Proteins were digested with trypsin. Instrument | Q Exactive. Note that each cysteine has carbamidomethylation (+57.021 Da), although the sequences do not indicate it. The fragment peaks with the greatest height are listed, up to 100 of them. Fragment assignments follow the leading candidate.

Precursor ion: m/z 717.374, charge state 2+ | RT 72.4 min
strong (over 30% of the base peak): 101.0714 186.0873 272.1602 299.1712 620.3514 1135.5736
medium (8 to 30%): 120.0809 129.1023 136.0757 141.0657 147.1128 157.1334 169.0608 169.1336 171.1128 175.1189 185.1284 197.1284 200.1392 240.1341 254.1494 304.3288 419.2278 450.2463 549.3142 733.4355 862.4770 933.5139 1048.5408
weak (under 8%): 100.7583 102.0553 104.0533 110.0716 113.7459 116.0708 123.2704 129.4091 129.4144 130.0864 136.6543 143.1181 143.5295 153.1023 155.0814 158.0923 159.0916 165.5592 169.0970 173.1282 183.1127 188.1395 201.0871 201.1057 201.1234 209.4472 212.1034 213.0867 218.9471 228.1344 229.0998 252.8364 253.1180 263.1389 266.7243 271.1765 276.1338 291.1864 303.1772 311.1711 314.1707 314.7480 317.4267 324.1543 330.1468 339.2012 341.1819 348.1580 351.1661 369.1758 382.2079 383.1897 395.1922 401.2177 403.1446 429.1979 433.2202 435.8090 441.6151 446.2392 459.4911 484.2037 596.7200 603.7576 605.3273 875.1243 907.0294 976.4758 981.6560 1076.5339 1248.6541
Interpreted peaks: {"b2": 186.0873, "b3": 299.1712, "y10": 1135.5736, "y5": 620.3514, "immonium Q": 101.0714, "y6": 733.4355, "y9": 1048.5408, "y1": 175.1189, "y3": 450.2463, "y7": 862.4770, "y8": 933.5139, "immonium F": 120.0809, "b2-NH3": 169.0608, "internal AV": 171.1128, "internal IA": 185.1284, "y4": 549.3142, "internal NL-CO": 200.1392, "internal IA-CO": 157.1334, "internal AV-CO": 143.1181, "internal AVFQ": 446.2392, "a3": 271.1765, "internal FQ": 276.1338, "internal LS": 201.1234, "a2": 158.0923, "internal LS-CO": 173.1282, "y11": 1248.6541, "immonium E": 102.0553, "y2": 303.1772, "internal NL": 228.1344, "b4-NH3": 369.1758, "internal DAEI": 429.1979, "internal AE": 201.0871, "internal LS-H2O": 183.1127, "internal AEI": 314.1707, "y3-NH3": 433.2202, "b5-NH3": 484.2037, "internal SDAE": 403.1446}
Plausible peptides:
  ANLSDAEIAVFQR 99%
Modified residues: none
Chemical formula: C62H100N18O21
Calculated mass: 1432.7310 Da
Share of listed intensity explained: 63%
Cleavages seen: 11 of 12
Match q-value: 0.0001
Measured neutral mass: 1432.733 Da
Order not shown by the fragments: A1-N2